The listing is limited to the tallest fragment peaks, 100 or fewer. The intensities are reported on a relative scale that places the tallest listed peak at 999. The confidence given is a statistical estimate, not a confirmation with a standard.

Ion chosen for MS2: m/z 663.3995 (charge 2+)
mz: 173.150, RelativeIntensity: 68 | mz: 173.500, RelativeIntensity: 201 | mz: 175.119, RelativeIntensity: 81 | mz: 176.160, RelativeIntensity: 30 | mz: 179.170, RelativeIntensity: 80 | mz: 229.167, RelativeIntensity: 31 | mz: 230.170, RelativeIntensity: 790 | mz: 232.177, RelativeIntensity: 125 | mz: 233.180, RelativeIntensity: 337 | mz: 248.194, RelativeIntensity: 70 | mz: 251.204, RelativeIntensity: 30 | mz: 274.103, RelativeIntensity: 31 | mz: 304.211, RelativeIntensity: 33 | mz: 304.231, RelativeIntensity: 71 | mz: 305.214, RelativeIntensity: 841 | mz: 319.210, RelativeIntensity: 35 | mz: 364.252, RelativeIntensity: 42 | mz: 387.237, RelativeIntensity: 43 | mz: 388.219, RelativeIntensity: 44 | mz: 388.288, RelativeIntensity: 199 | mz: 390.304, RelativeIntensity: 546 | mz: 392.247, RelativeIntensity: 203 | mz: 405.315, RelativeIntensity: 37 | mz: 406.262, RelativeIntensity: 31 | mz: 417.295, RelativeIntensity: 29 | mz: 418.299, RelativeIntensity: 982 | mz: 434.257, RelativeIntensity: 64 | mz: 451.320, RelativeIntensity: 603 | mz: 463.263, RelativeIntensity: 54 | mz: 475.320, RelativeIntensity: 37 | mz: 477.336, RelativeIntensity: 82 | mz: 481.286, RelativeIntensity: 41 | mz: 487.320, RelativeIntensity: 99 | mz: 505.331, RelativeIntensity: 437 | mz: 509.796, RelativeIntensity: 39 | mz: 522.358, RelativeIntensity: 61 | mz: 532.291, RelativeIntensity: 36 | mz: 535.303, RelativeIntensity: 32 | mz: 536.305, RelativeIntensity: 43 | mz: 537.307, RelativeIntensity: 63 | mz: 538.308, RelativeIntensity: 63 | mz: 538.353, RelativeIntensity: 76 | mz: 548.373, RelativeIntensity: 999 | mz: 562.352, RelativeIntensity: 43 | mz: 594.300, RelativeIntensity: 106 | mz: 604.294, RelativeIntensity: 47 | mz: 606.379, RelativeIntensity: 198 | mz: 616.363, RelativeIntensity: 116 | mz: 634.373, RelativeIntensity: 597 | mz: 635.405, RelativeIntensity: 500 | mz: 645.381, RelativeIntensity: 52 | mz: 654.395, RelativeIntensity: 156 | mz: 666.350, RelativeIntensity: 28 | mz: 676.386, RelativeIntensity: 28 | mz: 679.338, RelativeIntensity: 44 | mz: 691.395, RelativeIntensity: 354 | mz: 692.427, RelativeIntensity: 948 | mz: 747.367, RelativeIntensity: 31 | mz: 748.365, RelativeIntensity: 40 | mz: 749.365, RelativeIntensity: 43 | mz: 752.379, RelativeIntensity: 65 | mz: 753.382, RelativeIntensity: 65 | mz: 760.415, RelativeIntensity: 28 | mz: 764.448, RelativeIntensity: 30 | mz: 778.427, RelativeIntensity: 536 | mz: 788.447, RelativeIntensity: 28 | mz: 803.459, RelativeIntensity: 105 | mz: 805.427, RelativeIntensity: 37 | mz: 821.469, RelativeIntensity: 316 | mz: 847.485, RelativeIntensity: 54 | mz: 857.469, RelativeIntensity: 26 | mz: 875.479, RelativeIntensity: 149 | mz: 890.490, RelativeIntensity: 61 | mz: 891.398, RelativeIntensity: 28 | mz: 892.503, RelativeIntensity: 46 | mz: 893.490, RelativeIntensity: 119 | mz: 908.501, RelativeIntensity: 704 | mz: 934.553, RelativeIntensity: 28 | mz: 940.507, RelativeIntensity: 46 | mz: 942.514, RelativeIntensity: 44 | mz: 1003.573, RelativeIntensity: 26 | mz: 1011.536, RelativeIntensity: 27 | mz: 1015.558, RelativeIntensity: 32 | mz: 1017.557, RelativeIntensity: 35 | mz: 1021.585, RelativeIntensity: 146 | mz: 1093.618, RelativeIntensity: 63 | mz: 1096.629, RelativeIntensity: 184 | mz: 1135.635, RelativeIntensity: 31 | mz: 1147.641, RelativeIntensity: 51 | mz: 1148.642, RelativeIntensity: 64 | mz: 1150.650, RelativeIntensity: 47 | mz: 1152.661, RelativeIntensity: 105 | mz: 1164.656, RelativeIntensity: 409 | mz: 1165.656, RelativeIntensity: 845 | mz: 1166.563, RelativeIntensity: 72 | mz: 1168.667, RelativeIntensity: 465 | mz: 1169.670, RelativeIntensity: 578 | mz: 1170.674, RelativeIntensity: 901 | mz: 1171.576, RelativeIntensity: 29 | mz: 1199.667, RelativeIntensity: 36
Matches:
1. [TMTpro]-IGSESPK[TMTpro] 0.45
2. [TMTpro]-LGSESPK[TMTpro] 0.45
3. [TMTpro]-ISTGDPK[TMTpro] 0.10
Peak assignments (best match): {"y(1)": 451.320, "y(2)": 548.373, "y(3)": 635.405, "y(4)": 764.448, "y(6)": 908.501, "b(1)": 418.299, "b(2)": 475.320, "b(3)": 562.352, "b(4)": 691.395, "b(5)": 778.427, "b(6)": 875.479, "y(6)-18": 890.490, "b(5)-18": 760.415, "b(6)-18": 857.469, "a(1)": 390.304, "a(6)": 847.485, "precursor-18^2": 654.395, "internal GSE": 274.103, "intact tag": 305.214}

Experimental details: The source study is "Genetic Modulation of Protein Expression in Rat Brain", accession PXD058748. Taxon: Rattus norvegicus. Experimental condition: material: whole brain. Proteolysis was carried out with trypsin. MS/MS on Orbitrap Fusion, fragmentation by HCD.